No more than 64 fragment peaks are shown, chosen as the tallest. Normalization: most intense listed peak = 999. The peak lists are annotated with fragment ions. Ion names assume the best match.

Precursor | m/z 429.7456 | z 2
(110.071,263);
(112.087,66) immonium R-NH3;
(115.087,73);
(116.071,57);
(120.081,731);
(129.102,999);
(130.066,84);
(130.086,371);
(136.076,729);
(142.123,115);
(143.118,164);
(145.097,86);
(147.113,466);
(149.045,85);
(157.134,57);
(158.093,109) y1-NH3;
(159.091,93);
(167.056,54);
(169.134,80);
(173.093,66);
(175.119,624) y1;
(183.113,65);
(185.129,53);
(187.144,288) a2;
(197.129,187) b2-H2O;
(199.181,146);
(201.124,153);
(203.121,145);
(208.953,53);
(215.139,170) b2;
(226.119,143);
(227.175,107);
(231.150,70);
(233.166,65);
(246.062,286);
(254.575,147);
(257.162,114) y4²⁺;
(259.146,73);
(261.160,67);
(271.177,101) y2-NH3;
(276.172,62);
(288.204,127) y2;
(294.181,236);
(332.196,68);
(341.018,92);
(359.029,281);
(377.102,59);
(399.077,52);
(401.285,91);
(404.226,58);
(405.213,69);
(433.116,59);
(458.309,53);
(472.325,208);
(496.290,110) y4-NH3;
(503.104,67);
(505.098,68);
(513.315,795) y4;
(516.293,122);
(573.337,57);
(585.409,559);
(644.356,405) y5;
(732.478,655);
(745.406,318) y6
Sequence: LTMPQLR - firm, 99%
PTMs: none; Precursor mass error: -3.1 ppm; Explained intensity: 27%; Backbone bonds with an ion: 5 of 6; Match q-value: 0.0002; Stretches of unproven order: P4-Q5

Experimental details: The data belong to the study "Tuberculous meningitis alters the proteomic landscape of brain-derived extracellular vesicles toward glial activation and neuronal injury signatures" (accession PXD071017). Taxon: Oryctolagus cuniculus. Sample conditions: material: brain-derived extracellular vesicles. The protease here was trypsin. The peptides were measured on Orbitrap Exploris 240.